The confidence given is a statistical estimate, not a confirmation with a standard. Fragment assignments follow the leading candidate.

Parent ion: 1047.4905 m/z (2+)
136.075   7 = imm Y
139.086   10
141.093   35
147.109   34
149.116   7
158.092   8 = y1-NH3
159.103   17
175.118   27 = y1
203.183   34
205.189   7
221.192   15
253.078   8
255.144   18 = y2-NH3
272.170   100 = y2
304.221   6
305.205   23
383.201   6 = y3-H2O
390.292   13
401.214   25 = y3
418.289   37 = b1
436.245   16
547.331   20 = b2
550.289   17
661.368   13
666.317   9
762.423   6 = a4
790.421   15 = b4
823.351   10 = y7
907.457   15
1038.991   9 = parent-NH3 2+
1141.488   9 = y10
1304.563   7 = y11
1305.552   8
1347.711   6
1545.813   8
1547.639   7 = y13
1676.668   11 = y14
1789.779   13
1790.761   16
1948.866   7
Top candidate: (+304.21)-IENEYGNFGYSDEPR (near certain)
Mods: an iTRAQ 8-plex tag on the N-terminus
Molecular formula: C85[13C]7H132N23[15N]O32
Error: +0.9 ppm
Bonds covered: 8 of 14
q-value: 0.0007
Source protein: Beta-galactosidase (C7M84_012111, A0A3R7PF85)
Species: Penaeus vannamei
Precursor neutral mass: 2092.966 Da
Peptide ends: one end was not made by the enzyme
Residues whose order the peaks leave open: N3-E4, G6-F8, G9-D12

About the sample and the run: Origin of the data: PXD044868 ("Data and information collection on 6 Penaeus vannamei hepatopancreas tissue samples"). This sample is of Penaeus vannamei origin. Sample details: material: hepatopancreas; treatment: white spot syndrome virus infection; time: 12 h post infection. Protein digestion was performed with trypsin. MS/MS acquired on Q Exactive HF.